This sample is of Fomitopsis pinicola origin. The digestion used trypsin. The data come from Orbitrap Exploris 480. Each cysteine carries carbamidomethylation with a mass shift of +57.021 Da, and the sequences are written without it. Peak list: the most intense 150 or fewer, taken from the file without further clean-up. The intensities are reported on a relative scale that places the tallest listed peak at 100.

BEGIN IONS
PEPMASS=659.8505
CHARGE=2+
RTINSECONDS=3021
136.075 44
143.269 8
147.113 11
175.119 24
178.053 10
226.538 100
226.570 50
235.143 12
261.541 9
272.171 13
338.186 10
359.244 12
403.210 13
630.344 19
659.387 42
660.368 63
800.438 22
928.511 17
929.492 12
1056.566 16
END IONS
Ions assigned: y1 175.119 | y2 272.171 | y3 403.210 | y5 630.344 | y7 800.438 | y8 928.511 | y9 1056.566 | a2 235.143 | imm Y 136.075
Peptide call: VYQQAVNLMPR, secure
Modified residues: none | Molecular formula: C58H95N17O16S | Mass error: +0.1 ppm | Explained intensity: 36% | Bonds covered: 7 of 10 | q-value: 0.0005 | Order taken from the database: V1-Y2, A5-V6, N7-L8